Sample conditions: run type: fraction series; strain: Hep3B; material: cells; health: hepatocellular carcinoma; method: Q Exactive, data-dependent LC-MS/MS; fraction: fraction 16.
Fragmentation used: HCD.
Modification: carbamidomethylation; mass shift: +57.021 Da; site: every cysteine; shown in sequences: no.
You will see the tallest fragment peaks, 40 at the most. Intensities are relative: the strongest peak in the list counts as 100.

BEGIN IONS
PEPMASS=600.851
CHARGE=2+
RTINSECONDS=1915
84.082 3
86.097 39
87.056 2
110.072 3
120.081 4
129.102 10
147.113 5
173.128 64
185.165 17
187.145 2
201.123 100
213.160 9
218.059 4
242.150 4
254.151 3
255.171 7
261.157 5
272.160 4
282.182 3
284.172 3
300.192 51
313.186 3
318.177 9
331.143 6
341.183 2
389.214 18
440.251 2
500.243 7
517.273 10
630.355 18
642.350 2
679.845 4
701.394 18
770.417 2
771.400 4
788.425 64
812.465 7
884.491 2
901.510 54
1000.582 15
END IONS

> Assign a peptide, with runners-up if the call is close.
- SLVLSALQAGNK (0.99)

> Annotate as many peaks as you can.
84.082 (imm. K-NH3) | 86.097 (imm. L/I) | 87.056 (imm. N) | 129.102 (y1-H2O) | 147.113 (y1) | 173.128 (a2) | 185.165 (LV-CO internal) | 201.123 (b2) | 213.160 (LV internal) | 242.150 (LQ internal) | 254.151 (LSA-H2O internal) | 261.157 (y2) | 272.160 (LSA internal) | 282.182 (b3-H2O) | 300.192 (b3) | 313.186 (ALQ internal) | 318.177 (y3) | 389.214 (y4) | 500.243 (y5-NH3) | 517.273 (y5) | 630.355 (y6) | 701.394 (y7) | 770.417 (y8-H2O) | 771.400 (y8-NH3) | 788.425 (y8) | 884.491 (y9-NH3) | 901.510 (y9) | 1000.582 (y10)

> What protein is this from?
Talin-2 (TLN2, Q9Y4G6), residues 1963 to 1974.